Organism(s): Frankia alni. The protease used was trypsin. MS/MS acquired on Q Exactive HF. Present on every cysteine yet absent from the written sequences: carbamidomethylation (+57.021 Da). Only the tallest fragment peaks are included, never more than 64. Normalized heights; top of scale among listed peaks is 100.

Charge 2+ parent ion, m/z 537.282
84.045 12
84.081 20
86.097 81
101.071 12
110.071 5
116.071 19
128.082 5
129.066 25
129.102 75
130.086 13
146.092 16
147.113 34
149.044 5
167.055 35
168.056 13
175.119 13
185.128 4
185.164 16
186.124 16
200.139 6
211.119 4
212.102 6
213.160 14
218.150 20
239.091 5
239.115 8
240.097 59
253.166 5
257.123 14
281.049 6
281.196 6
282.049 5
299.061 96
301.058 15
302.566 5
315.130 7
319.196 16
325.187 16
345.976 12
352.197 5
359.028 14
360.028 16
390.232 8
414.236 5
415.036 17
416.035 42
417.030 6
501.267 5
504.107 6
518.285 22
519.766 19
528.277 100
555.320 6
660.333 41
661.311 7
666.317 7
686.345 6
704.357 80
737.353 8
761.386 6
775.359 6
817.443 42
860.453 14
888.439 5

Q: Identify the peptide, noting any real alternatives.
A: QQIGEQATAK
Probability: 0.99

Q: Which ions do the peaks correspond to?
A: 528.28 = prec-H2O^2, 86.10 = imm. L/I, 704.36 = y7, 129.10 = y1-H2O, 240.10 = b2-NH3, 817.44 = y8, 147.11 = y1, 518.29 = y5, 84.08 = imm. K-NH3, 218.15 = y2, 319.20 = y3, 257.12 = b2, 130.09 = y1-NH3, 84.05 = imm. E-H2O, 101.07 = a1, 390.23 = y4, 239.12 = b2-H2O, 737.35 = b7-H2O, 666.32 = b6-H2O, 315.13 = internal GEQ, 686.35 = y7-H2O, 200.14 = y2-H2O, 352.20 = b3-H2O, 501.27 = y5-NH3

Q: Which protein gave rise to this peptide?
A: Protein GrpE (grpE, Q0RBC3), residues 76 to 85.

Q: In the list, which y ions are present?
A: y1, y2, y3, y4, y5, y7 and y8.